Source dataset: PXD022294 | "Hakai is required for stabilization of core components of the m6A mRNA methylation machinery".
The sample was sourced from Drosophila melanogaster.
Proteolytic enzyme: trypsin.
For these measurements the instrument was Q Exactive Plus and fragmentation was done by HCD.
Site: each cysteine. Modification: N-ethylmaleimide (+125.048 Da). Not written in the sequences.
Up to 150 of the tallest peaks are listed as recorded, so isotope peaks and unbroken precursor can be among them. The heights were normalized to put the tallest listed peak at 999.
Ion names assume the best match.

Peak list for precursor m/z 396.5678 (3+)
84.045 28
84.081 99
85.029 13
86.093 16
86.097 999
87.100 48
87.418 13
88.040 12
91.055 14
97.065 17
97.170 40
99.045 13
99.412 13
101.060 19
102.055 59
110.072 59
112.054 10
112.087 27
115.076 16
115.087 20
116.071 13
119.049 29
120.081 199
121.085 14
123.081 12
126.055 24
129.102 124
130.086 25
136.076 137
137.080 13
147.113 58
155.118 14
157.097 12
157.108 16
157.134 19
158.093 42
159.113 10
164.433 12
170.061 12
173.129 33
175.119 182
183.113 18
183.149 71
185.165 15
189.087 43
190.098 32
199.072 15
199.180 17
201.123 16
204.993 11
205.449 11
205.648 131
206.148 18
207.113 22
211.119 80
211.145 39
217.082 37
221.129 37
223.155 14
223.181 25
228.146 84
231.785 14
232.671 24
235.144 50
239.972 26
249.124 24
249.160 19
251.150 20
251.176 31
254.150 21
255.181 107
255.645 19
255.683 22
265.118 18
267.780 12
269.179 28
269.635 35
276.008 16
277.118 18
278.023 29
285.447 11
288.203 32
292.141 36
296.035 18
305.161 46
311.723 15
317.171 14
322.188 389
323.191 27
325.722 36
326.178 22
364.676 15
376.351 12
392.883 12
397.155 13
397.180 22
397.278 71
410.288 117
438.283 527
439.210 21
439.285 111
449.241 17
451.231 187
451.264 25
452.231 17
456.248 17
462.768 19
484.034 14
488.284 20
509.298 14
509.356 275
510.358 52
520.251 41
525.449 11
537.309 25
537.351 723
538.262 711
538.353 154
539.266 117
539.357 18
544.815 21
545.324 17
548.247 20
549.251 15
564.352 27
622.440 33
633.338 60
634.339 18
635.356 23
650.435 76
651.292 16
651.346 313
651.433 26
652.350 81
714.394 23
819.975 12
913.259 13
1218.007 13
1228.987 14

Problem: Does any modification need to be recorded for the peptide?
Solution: No modification to report.

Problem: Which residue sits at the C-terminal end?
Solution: R = arginine.

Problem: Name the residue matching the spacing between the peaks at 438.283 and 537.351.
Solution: The interval measures 99.068 and matches valine (V), residue mass 99.068.

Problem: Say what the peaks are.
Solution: 175.119: y1+ +R; 322.188: y2+ +F; 451.231: y3+ +E; 538.262: y4+ +S; 269.635: y4++; 651.346: y5+ +L; 326.178: y5++; 228.146: b2+ +AR; 438.283: b4+ +PL; 537.351: b5+ +V; 269.179: b5++; 650.435: b6+ +L; 325.722: b6++; 157.108: y1-H2O+; 158.093: y1-NH3+; 305.161: y2-NH3+; 520.251: y4-H2O+; 633.338: y5-H2O+; 317.171: y5-H2O++; 211.119: b2-NH3+; 410.288: a4+; 509.356: a5+; 622.440: a6+; 173.129: int LS-CO; 183.113: int LS-H2O; 183.149: int PL-CO; 189.087: int SE-CO; 199.072: int SE-H2O; 201.123: int LS; 211.145: int PL; 217.082: int SE; 249.124: int EF-CO; 277.118: int EF; 84.045: imm. E-H2O; 86.097: imm. L/I; 102.055: imm. E; 112.087: imm. R-NH3; 120.081: imm. F; 87.100: imm. L/I isotope; 121.085: imm. F isotope; 323.191: y2+ isotope; 439.285: b4+ isotope; 452.231: y3+ isotope; 510.358: a5+ isotope; 538.353: b5+ isotope; 539.266: y4+ isotope; 539.357: b5+ 2nd isotope; 634.339: y5-H2O+ isotope; 651.433: b6+ isotope; 652.350: y5+ isotope

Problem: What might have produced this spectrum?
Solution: ARPLVLSEFR 99%

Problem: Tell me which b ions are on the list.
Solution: b2, b4, b5 and b6.

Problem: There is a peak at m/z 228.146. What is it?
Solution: The peak at m/z 228.146 is assigned to b2+, which represents the first 2 residues (AR), charge 1+.

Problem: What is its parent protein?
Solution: Non-specific lethal 1, isoform M (nsl1, E2QD16), residues 722 to 731; number of other genes with the same peptide: 2.